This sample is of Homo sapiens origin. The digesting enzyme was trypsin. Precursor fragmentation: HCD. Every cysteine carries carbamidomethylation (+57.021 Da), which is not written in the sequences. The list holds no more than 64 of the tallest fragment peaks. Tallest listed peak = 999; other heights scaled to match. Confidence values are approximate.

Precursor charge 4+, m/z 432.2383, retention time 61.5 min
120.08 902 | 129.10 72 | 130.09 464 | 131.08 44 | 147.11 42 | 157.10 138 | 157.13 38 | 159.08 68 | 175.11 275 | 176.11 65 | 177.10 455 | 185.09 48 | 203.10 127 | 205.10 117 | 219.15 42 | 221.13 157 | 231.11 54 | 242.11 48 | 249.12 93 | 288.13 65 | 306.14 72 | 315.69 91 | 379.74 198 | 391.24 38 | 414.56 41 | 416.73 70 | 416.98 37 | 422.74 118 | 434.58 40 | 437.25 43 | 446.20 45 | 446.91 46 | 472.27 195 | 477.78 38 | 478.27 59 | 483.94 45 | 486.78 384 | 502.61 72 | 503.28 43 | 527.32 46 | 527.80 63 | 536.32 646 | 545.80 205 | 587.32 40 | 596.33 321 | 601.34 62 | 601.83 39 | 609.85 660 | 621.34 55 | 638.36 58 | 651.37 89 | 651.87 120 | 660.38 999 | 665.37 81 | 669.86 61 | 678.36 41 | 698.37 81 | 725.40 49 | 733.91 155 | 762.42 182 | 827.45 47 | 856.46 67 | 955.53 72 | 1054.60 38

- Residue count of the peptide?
  15 residues.

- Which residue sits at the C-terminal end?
  Lysine, K.

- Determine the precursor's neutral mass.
  A neutral mass of 1724.924 Da follows from (m/z − 1.00728) × 4.

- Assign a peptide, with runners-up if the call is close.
  1) TTGFTFVVDRLREGK: 0.99

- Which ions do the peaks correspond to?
  660.38	y11²⁺
120.08	immonium F
609.85	y10²⁺
536.32	y9²⁺
130.09	y1-NH3
177.10	internal-GF-CO
486.78	y8²⁺
175.11	a2
379.74	y6²⁺
762.42	y13²⁺
221.13	internal-FT-CO
733.91	y12²⁺
203.10	b2
651.87	y11-H2O²⁺+i
205.10	internal-GF
249.12	internal-FT
651.37	y11-H2O²⁺
955.53	y8-NH3
306.14	internal-TGF
129.10	y1-H2O
159.08	internal-TG
856.46	y7-NH3
288.13	internal-TGF-H2O
527.80	y9-NH3²⁺
601.34	y10-NH3²⁺
478.27	y8-NH3²⁺
231.11	internal-FT-H2O
725.40	y12-NH3²⁺
185.09	b2-H2O
242.11	b3-H2O
527.32	y9-H2O²⁺
131.08	internal-TG-CO
437.25	y7²⁺
147.11	y1
477.78	y8-H2O²⁺
1054.60	y9-NH3

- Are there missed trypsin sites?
  Yes, 2: after R10 and R12.

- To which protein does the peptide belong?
  Lysocardiolipin acyltransferase 1 (LCLAT1, Q6UWP7), residues 235 to 249.

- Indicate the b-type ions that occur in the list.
  b2.